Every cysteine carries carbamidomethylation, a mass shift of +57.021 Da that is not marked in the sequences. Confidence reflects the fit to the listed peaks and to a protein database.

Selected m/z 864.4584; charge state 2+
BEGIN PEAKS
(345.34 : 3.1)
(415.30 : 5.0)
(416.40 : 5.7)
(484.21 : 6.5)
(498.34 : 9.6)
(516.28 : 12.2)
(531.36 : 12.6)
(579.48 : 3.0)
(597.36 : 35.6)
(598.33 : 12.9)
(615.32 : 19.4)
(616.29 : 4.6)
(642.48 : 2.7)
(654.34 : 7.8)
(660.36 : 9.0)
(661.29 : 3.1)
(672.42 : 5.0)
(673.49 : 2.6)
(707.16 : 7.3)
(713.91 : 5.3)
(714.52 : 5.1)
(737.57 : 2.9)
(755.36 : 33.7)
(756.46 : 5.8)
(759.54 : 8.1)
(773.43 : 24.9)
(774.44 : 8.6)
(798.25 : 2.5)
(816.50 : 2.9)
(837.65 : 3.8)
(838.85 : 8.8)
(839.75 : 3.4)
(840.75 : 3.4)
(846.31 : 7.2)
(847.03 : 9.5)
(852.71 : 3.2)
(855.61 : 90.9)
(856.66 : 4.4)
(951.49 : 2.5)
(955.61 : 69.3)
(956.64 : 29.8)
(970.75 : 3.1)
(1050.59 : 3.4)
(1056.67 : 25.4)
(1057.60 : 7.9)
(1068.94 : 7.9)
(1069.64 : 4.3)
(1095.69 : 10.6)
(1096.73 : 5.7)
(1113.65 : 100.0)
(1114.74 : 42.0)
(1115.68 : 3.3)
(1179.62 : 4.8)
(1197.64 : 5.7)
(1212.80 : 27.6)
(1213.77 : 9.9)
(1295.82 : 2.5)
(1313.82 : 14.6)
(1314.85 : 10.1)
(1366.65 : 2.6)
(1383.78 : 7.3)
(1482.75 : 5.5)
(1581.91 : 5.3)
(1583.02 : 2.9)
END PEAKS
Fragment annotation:
y3+ 345.34
b4+ 415.30
y4+ 416.40
b5-H2O+ 498.34
b5+ 516.28
y5+ 531.36
b6-H2O+ 597.36
b6-H2O+ 13C 598.33
b6+ 615.32
b6+ 13C 616.29
y6-H2O+ 642.48
b7-H2O+ 654.34
y6+ 660.36
y6+ 13C 661.29
b7+ 672.42
b7+ 13C 673.49
y14++ 713.91
b8-H2O+ 755.36
b8-H2O+ 13C 756.46
y7+ 759.54
b8+ 773.43
b8+ 13C 774.44
precursor-H2O++ 855.61
b10-H2O+ 951.49
y9+ 955.61
y9+ 13C 956.64
b11-H2O+ 1050.59
y10+ 1056.67
y10+ 13C 1057.60
y11-H2O+ 1095.69
y11+ 1113.65
y11+ 13C 1114.74
b12-H2O+ 1179.62
b12+ 1197.64
y12+ 1212.80
y12+ 13C 1213.77
y13-H2O+ 1295.82
y13+ 1313.82
y13+ 13C 1314.85
b14-NH3+ 1366.65
b14+ 1383.78
b15+ 1482.75
b16+ 1581.91
b16+ 13C 1583.02
Sequence: DGELTVGTPVVEN(deam)AVVK
Reliability: 98%
Modified residues: deamidation on N13; Mass error: +1.9 ppm; Matched intensity: 88%; Backbone bonds with an ion: 13 of 16; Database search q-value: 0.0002; Organism: Eubacterium limosum; Observed mass: 1726.902 Da

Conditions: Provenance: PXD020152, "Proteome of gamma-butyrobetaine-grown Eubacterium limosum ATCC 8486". Sample source (organism): Eubacterium limosum. Sample conditions: strain: ATCC 8486; genome: CP019962.1; material: cells; treatment: gamma-butyrobetaine as growth substrate; dose: 50 mM; medium: defined anaerobic low salt medium. Proteolytic enzyme: trypsin. Instrument = Orbitrap Fusion. MS2 resolution: low (0.5 m/z tolerance).